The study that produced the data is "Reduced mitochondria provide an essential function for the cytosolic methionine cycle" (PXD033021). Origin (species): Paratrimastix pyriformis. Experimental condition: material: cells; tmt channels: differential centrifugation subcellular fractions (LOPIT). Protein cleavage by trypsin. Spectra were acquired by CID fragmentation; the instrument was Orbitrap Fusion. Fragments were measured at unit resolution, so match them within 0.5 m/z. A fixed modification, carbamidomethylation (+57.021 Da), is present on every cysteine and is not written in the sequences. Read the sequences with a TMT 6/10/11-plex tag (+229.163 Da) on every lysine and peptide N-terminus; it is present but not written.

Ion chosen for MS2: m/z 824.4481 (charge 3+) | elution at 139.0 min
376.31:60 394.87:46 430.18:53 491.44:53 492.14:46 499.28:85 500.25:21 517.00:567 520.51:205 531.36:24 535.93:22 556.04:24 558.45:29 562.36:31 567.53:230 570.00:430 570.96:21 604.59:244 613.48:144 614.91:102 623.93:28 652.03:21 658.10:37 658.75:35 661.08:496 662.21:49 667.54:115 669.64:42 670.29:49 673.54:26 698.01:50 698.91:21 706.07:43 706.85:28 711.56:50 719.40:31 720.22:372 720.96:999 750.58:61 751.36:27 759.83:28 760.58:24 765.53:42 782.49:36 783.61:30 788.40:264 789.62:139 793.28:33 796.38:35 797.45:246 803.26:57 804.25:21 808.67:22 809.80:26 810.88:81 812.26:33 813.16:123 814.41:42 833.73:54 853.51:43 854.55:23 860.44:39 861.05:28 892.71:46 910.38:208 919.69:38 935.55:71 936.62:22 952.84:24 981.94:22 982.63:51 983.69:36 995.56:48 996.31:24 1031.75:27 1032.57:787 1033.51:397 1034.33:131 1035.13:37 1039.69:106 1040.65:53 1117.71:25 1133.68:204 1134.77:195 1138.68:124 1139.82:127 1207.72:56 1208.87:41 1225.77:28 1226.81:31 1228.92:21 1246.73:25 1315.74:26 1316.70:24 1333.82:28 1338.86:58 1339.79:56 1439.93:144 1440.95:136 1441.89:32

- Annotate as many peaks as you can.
  376.31 y1 +K, 491.44 y2 +D, 562.36 y3 +A, 788.40 y5 +PE, 935.55 y6 +M[+15.9949], 1032.57 y7 +P, 517.00 y7^2+, 1133.68 y8 +T, 567.53 y8^2+, 1246.73 y9 +L, 623.93 y9^2+, 1333.82 y10 +S, 667.54 y10^2+, 499.28 b3 +VGL, 782.49 b5 +PW, 853.51 b6 +A, 982.63 b7 +E, 1039.69 b8 +G, 520.51 b8^2+, 1138.68 b9 +V, 570.00 b9^2+, 1225.77 b10 +S, 613.48 b10^2+, 1338.86 b11 +L, 1439.93 b12 +T, 720.22 b12^2+, 614.91 y9-H2O^2+, 1207.72 b10-H2O, 604.59 b10-H2O^2+, 661.08 b11-H2O^2+, 500.25 b3 isotope, 854.55 b6 isotope, 936.62 y6 isotope, 983.69 b7 isotope, 1033.51 y7 isotope, 1040.65 b8 isotope, 1208.87 b10-H2O isotope, 1339.79 b11 isotope, 1440.95 b12 isotope

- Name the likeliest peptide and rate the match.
  VGLPWAEGVSLTPM[+15.9949]PEADK
Confidence: 99%